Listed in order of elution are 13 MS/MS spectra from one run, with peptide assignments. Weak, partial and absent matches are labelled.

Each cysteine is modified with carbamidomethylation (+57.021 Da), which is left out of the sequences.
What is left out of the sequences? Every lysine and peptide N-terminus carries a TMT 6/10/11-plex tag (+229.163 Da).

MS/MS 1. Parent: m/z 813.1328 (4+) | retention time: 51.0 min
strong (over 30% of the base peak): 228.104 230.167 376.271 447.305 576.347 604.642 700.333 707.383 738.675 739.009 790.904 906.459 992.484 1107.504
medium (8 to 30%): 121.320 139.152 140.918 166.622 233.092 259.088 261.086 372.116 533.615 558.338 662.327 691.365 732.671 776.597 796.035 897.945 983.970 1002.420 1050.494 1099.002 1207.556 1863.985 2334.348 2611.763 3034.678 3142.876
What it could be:
1) QLERLERENAEVDGDDDAEEMEAK (prob. 90%)
Matched intensity: 71% | Species: Mus musculus | Order taken from the database: Q1-D13, G14-D15, A18-E19
Annotated peaks:
y1+	376.271
y2+	447.305
y3+	576.347
y4+	707.383
b13++	906.459
b13+++	604.642
b15++	992.484
b16+++	700.333
b17++	1107.504
b17+++	738.675
b19++	1207.556
y3-H2O+	558.338
b11-NH3++	790.904
b13-NH3++	897.945
b15-NH3++	983.970
b17-NH3++	1099.002
EM-CO internal	233.092
EE internal	259.088
EM internal	261.086
whole tag	230.167
b17+++ isotope	739.009

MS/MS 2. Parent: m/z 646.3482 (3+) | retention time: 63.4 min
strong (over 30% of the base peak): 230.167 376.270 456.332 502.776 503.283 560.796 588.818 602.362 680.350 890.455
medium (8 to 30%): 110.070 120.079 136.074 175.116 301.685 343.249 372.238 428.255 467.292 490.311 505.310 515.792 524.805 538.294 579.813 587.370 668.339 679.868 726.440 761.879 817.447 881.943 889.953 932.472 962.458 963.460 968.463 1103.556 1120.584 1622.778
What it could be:
1) LIMRFDDTNPEK (prob. 99%)
Matched intensity: 58% | Species: Mus musculus | Order taken from the database: F5-D6, T8-N9
Annotated peaks:
y1+	376.270
y2+	505.310
y3+	602.362
y3++	301.685
y5+	817.447
y6+	932.472
b1+	343.249
b2+	456.332
b3+	587.370
b4++	372.238
b6++	503.283
b7+	1120.584
b7++	560.796
b9++	668.339
b4-NH3+	726.440
b7-NH3+	1103.556
Imm-F	120.079
whole tag	230.167

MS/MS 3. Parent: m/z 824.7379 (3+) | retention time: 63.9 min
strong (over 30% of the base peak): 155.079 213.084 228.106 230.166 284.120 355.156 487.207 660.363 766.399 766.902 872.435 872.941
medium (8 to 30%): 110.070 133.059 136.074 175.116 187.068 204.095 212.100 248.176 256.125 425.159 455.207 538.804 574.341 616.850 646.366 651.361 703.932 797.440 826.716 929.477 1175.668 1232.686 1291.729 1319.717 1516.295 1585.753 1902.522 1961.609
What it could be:
1) LSKECVGSPDPDLEPGEAN (prob. 90%)
Matched intensity: 71% | Species: Mus musculus | Order taken from the database: L1-C5, P9-D10, P11-D12, L13-E14, P15-E17
Annotated peaks:
y1+	133.059
y2+	204.095
y5+	487.207
b5++	538.804
b6+	1175.668
b7+	1232.686
b7++	616.850
b8+	1319.717
b8++	660.363
b10++	766.399
b12++	872.435
y2-NH3+	187.068
b8-H2O++	651.361
a8+	1291.729
EPG internal	284.120
PGEA internal	355.156
PDPD internal	425.159
PDLE internal	455.207
whole tag	230.166
b10++ isotope	766.902
b12++ isotope	872.941

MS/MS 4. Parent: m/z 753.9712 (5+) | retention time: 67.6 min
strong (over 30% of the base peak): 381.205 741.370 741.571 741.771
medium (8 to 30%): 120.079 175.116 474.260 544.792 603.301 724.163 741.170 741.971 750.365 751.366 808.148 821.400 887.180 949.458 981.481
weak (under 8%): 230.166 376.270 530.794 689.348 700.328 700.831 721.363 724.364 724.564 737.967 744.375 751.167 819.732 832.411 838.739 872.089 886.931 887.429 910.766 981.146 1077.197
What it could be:
1) YRPDLVDM[Oxidation]ERVQVQSNRENLEQAFEVAER (prob. 90%)
Matched intensity: 25% | Species: Mus musculus | Order taken from the database: Y1-D4, L5-D7, M8-E21, V26-E28
Annotated peaks:
y1+	175.116
y4+	474.260
y5+	603.301
y6+	750.365
y7+	821.400
y8+	949.458
b4++	381.205
b7++	544.792
b4-NH3+	744.375
precursor-CH4SO^5	741.170
Imm-F	120.079
whole tag	230.166

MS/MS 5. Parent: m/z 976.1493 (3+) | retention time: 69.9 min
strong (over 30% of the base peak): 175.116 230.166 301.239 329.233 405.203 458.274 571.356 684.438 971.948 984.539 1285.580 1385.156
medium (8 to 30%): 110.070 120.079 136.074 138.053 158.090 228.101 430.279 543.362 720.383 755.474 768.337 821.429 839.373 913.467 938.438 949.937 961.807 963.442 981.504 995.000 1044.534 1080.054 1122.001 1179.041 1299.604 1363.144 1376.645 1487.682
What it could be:
1) VEIIANDQGNRTTPSYVAFTDTER (prob. 99%)
Matched intensity: 84% | Order taken from the database: N6-D7, Q8-R11, P14-S15, F19-D21, T22-E23
Annotated peaks:
y1+	175.116
y3+	405.203
y6+	768.337
y7+	839.373
y8+	938.438
y11+	1285.580
y13+	1487.682
y17++	971.948
y20++	1122.001
y23++	1299.604
b1+	329.233
b2+	458.274
b3+	571.356
b4+	684.438
b5+	755.474
b7+	984.539
b11++	720.383
b13++	821.429
b15++	913.467
b16++	995.000
b17++	1044.534
b18++	1080.054
y1-NH3+	158.090
y17-NH3++	963.442
a1+	301.239
a2+	430.279
a3+	543.362
Imm-F	120.079
Imm-Y	136.074
whole tag	230.166

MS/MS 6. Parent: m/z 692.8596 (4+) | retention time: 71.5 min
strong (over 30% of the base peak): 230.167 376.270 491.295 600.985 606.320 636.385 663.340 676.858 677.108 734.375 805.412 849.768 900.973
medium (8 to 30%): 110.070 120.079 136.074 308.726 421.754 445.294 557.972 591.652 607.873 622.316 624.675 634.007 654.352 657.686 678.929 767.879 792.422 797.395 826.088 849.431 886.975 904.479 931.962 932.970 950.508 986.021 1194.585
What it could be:
1) M[Oxidation]KGDYYRYLAEVAAGDDK (prob. 90%)
Matched intensity: 50% | Species: Mus musculus | Order taken from the database: M1-D4, Y5-E11
Annotated peaks:
y1+	376.270
y2+	491.295
y3+	606.320
y4+	663.340
y5+	734.375
y6+	805.412
y7+	904.479
y14++	931.962
b11++	932.970
b11+++	622.316
b8-NH3++	767.879
precursor-CH4SO++++	676.858
Imm-Y	136.074
whole tag	230.167
precursor-CH4SO++++ isotope	677.108

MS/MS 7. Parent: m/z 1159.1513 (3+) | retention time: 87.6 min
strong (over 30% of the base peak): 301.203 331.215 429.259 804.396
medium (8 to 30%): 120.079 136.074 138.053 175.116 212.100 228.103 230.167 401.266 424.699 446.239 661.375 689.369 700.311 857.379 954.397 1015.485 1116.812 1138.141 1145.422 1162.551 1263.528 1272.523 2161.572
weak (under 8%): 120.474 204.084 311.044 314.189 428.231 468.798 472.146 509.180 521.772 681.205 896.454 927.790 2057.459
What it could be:
1) AQPYDPNFYDETYDYGGFTM[Oxidation]M[Oxidation]FDDRR (prob. 90%)
Matched intensity: 65% | Species: Mus musculus | Order taken from the database: P3-Y4, P6-N7, Y9-D23
Annotated peaks:
y1+	175.116
y2+	331.215
y3+	446.239
b1+	301.203
b2+	429.259
b4+	689.369
b5+	804.396
b7+	1015.485
b8+	1162.551
y2-NH3+	314.189
y3-H2O+	428.231
a2+	401.266
a4+	661.375
PN internal	212.100
YDET internal	509.180
Imm-F	120.079
Imm-Y	136.074
whole tag	230.167

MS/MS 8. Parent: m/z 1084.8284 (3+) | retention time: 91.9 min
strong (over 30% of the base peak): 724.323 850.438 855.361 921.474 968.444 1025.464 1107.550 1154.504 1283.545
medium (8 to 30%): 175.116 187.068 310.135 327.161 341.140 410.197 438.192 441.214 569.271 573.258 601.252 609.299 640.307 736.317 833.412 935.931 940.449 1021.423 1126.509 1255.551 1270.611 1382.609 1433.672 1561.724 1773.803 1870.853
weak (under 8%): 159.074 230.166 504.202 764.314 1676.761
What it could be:
1) SYEDMIGEEVPPDQYYWAPLAQHER (prob. 99%)
Matched intensity: 93% | Order taken from the database: S1-E3, P19-L20, H23-E24
Annotated peaks:
y1+	175.116
y3+	441.214
y4+	569.271
y5+	640.307
y7+	850.438
y8+	921.474
y9+	1107.550
y10+	1270.611
y11+	1433.672
y12+	1561.724
y13+	1676.761
y14+	1773.803
y15+	1870.853
y15++	935.931
b3+	609.299
b4+	724.323
b5+	855.361
b6+	968.444
b7+	1025.464
b8+	1154.504
b9+	1283.545
b10+	1382.609
y7-NH3+	833.412
a6+	940.449
a8+	1126.509
a9+	1255.551
GE-CO internal	159.074
GE internal	187.068
PPD internal	310.135
PDQ internal	341.140
PPDQ internal	438.192
PDQY internal	504.202
PPDQY internal	601.252
PPDQYY internal	764.314
whole tag	230.166

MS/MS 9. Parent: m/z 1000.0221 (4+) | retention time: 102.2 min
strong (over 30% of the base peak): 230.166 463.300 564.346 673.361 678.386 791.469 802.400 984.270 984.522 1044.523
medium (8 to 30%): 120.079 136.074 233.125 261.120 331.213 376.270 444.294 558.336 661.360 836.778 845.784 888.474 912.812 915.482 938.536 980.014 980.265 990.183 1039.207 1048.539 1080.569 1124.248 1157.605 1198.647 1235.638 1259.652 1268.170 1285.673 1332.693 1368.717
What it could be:
1) TLNDELEIIEGM[Oxidation]KFDRGYISPYFINTSK (prob. 99%)
Matched intensity: 66% | Species: Mus musculus | Order taken from the database: I9-I19, P21-Y22
Annotated peaks:
y1+	376.270
y2+	463.300
y3+	564.346
y4+	678.386
y5+	791.469
y6+	938.536
y8+	1198.647
y9+	1285.673
b1+	331.213
b2+	444.294
b3+	558.336
b4+	673.361
b5+	802.400
b6+	915.482
b7+	1044.523
b8+	1157.605
y4-NH3+	661.360
PY-CO internal	233.125
PY internal	261.120
Imm-F	120.079
Imm-Y	136.074
whole tag	230.166

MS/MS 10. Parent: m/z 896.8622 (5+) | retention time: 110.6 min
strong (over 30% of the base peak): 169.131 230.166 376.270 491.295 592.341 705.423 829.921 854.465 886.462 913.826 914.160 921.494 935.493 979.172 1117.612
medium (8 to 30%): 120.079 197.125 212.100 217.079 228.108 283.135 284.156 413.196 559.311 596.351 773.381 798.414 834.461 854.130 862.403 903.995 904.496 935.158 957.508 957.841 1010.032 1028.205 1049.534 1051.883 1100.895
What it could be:
1) M[Oxidation]LQEDELRDAVLLVFANKQDM[Oxidation]PNAMPVSELTDK (prob. 55%)
2) M[Oxidation]LQEDELRDAVLLVFANKQDMPNAM[Oxidation]PVSELTDK (prob. 35%)
Localization is not certain.
Species: Mus musculus
Annotated peaks (top candidate):
y1+	376.270
y2+	491.295
y3+	592.341
y4+	705.423
y5+	834.461
y6+	921.494
y8+	1117.612
y8++	559.311
y22+++	979.172
b5+	862.403
b11++	773.381
b12++	829.921
b13++	886.462
b18+++	854.130
b20+++	935.158
PV-CO internal	169.131
PV internal	197.125
PN internal	212.100
SE internal	217.079
PNA internal	283.135
PVS internal	284.156
PVSE internal	413.196
Imm-F	120.079
whole tag	230.166
b20+++ isotope	935.493

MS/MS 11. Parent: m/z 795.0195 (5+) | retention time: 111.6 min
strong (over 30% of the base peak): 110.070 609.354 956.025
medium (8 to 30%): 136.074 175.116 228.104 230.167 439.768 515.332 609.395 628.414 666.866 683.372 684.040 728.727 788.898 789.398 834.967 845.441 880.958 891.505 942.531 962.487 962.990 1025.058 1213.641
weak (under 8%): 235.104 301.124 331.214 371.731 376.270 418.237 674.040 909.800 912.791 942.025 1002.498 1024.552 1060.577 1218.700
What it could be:
1) TIALNQVEDVRTVLEHYALEDDPLEAFKQR (prob. 99%)
Matched intensity: 77% | Species: Mus musculus | Order taken from the database: I2-A3, N5-D9, V10-V13, E20-D21, P23-E25, A26-Q29
Annotated peaks:
y1+	175.116
y5++	439.768
y8++	609.354
y9++	666.866
y11++	788.898
y12++	845.441
y13++	880.958
y14++	962.487
b1+	331.214
b3+	515.332
b4+	628.414
b9+	1213.641
b13++	834.967
b14++	891.505
b15++	956.025
b16++	1024.552
b16+++	683.372
YA internal	235.104
HY internal	301.124
Imm-H	110.070
Imm-Y	136.074
whole tag	230.167
y14++ isotope	962.990
b16++ isotope	1025.058

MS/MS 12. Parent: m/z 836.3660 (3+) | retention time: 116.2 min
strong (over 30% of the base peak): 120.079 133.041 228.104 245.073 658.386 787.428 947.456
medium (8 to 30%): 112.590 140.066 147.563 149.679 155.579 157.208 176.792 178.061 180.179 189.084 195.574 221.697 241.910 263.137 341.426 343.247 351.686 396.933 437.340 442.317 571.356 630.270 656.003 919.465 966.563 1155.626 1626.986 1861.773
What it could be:
1) LVESECCQSSLVEM[Oxidation]IFSED (prob. 90%)
Matched intensity: 38% | Species: Mus musculus | Order taken from the database: C7-D19
Annotated peaks:
b1+	343.247
b2+	442.317
b3+	571.356
b4+	658.386
b5+	787.428
b6+	947.456
y2-H2O+	245.073
a6+	919.465
Imm-F	120.079
Imm-C(cam)	133.041

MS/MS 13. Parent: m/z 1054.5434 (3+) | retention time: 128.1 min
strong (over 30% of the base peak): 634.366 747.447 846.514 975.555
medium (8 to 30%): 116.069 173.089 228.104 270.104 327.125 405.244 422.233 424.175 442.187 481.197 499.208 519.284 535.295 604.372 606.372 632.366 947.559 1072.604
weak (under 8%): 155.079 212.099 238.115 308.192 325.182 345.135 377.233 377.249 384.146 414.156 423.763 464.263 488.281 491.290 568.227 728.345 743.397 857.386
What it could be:
1) FSAVLVEPPPLNLPSAGLSSQELSGPGDGP (prob. 90%)
Matched intensity: 90% | Species: Mus musculus | Order taken from the database: P9-S24, G27-D28
Annotated peaks:
y1+	116.069
y2+	173.089
y4+	345.135
y5+	442.187
y6+	499.208
b1+	377.233
b2+	464.263
b3+	535.295
b4+	634.366
b5+	747.447
b6+	846.514
b7+	975.555
b8+	1072.604
y2-H2O+	155.079
y3-H2O+	270.104
y4-H2O+	327.125
y5-H2O+	424.175
y6-H2O+	481.197
y7-H2O+	568.227
a4+	606.372
a7+	947.559
GPG internal	212.099
PPL internal	308.192
PLN internal	325.182
PPPL internal	405.244
PPLN internal	422.233
PPPLN internal	519.284
PPPLNL internal	632.366

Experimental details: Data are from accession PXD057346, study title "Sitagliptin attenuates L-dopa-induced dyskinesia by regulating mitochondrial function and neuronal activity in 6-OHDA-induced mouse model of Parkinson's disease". In terms of species, the sample is from Mus musculus. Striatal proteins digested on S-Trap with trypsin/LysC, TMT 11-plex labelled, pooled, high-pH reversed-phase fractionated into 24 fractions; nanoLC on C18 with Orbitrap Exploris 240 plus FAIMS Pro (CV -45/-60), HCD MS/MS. Enzymatic digestion was performed using trypsin. The mass spectrometer used was Orbitrap Exploris 240, with HCD as the fragmentation method.